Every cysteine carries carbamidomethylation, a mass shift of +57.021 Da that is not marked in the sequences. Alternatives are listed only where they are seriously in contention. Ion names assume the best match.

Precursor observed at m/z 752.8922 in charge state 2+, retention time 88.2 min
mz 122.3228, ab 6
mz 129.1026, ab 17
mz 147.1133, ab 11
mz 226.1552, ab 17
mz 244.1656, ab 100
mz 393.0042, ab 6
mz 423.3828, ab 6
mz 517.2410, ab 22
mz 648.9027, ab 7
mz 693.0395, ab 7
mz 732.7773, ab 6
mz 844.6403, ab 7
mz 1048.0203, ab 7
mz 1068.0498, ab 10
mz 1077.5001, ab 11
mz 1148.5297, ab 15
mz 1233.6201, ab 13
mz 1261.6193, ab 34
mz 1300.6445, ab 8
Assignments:
y2	244.1656
b13	1261.6193
b5	517.2410
y2-H2O	226.1552
y1-H2O	129.1026
b12	1148.5297
a13	1233.6201
y1	147.1133
b11	1077.5001
Likeliest peptide: RASSN(+0.98)GIFGADALPK 85%
Elemental formula: C65H105N19O22
Calculated mass: 1503.7682 Da
Mass error: +1.1 ppm
Bond coverage: 5 of 14
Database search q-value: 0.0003
Source protein: Uncharacterized protein (LtaPh_3408100, A0A640KRK2)
Organism: Leishmania tarentolae
Observed mass: 1503.770 Da

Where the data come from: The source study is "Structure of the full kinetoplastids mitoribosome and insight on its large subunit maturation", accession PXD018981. The study's record names Leishmania tarentolae and Trypanosoma cruzi cruzi. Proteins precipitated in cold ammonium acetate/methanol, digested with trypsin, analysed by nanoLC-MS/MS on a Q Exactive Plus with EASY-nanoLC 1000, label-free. The proteins were cleaved with trypsin.